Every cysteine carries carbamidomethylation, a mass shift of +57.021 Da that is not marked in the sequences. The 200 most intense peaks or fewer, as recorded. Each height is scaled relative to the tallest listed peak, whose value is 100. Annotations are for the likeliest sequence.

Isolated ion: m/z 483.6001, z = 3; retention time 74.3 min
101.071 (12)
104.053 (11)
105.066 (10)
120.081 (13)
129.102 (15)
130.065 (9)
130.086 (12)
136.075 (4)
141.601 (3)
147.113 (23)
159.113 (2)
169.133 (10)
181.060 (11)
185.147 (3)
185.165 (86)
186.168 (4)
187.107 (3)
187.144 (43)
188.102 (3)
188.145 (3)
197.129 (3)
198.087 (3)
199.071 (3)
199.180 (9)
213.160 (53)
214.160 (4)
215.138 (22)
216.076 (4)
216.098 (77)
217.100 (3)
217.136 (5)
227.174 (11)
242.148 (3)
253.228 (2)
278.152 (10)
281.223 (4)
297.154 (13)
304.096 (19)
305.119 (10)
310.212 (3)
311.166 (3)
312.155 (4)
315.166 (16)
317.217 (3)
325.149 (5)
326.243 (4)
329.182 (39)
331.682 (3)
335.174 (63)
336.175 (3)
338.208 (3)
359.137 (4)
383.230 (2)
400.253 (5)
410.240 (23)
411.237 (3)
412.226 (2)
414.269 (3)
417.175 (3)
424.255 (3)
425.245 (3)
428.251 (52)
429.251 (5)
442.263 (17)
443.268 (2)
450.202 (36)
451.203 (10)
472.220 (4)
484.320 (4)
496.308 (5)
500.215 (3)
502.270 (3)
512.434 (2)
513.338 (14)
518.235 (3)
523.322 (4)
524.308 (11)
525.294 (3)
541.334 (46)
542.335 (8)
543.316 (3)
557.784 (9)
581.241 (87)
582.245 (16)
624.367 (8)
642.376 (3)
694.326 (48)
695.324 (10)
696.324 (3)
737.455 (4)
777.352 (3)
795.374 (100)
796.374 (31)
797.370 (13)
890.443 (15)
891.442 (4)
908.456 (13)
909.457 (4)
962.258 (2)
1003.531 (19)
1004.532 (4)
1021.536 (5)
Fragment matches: 147.113 = y1, 278.152 = y2, 335.174 = y3, 450.202 = y4, 581.241 = y5, 694.326 = y6, 795.374 = y7, 908.456 = y8, 1021.536 = y9, 213.160 = b2, 428.251 = b4, 541.334 = b5, 129.102 = y1-H2O, 130.086 = y1-NH3, 890.443 = y8-H2O, 1003.531 = y9-H2O, 502.270 = y9-H2O++, 410.240 = b4-H2O, 523.322 = b5-H2O, 524.308 = b5-NH3, 737.455 = b7-H2O, 185.165 = a2, 400.253 = a4, 513.338 = a5, 159.113 = VS-CO internal, 187.107 = VS internal, 187.144 = LT-CO internal, 188.102 = SQ-CO internal, 197.129 = LT-H2O internal, 198.087 = SQ-H2O internal, 199.180 = LL-CO internal, 215.138 = LT internal, 216.098 = SQ internal, 227.174 = LL internal, 242.148 = QL internal, 297.154 = VSQ-H2O internal, 304.096 = MDG internal, 315.166 = VSQ internal, 329.182 = SQL internal, 442.263 = SQLL internal, 101.071 = Q immonium, 104.053 = M immonium, 186.168 = a2 iso1, 188.145 = LT-CO internal iso1, 217.100 = SQ internal iso1, 336.175 = y3 iso1, 429.251 = b4 iso1, 443.268 = SQLL internal iso1, 451.203 = y4 iso1, 542.335 = b5 iso1, 582.245 = y5 iso1, 695.324 = y6 iso1, 696.324 = y6 iso2, 796.374 = y7 iso1, 891.442 = y8-H2O iso1, 909.457 = y8 iso1, 1004.532 = y9-H2O iso1
Best candidate: IVSQLLTLMDGMK
Est. probability: 0.99
Chemical formula: C63H113N15O19S2
Precursor mass error: +0.4 ppm
Explained intensity: 85%
Cleavages seen: 10 of 12
Source protein: vesicle-fusing ATPase (PSYICH_LOCUS3074, A0A9P0G9Y4)
Protein positions: 322-334
Observed mass: 1447.778 Da
Residues whose order the peaks leave open: I1-V2, S3-Q4

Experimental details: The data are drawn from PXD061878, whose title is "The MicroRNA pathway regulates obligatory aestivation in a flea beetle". The analysed material came from Psylliodes chrysocephalus. Conditions of this sample: material: whole body, adult females (pool of 4). Proteins were proteolysed with trypsin. Peptides were fragmented with HCD and the spectra were recorded on Q Exactive.